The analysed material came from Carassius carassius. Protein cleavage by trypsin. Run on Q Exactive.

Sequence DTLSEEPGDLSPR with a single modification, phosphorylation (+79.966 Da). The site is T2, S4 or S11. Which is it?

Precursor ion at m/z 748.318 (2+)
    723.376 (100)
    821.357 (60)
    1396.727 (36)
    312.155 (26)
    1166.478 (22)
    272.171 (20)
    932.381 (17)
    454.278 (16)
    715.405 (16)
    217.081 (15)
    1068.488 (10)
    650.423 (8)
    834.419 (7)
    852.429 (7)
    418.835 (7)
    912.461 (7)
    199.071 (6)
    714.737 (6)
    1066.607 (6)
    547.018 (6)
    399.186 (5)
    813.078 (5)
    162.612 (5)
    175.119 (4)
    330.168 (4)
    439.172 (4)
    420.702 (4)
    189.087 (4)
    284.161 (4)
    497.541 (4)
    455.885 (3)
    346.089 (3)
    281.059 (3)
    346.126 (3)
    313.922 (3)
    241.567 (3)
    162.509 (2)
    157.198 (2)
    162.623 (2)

A modification at S11 accounts for y3 at 439.172 and y7 at 821.357, whereas one at S4 does not. Take b2 at 217.081, y7 at 821.357 and y10 at 1166.478: this evidence fits S11 and not T2. The residue carrying it is S11: DTLSEEPGDLS[Phospho]PR.

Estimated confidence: 0.99
Peak assignments: 723.38 y7-H3PO4, 821.36 y7, 312.16 b3-H2O, 1166.48 y10, 272.17 y2, 932.38 y8-H2O, 454.28 y4-H3PO4, 217.08 b2, 1068.49 y10-H3PO4, 852.43 y8-H3PO4, 199.07 b2-H2O, 399.19 b4-H2O, 175.12 y1, 330.17 b3, 439.17 y3, 189.09 a2, 346.13 int. SEE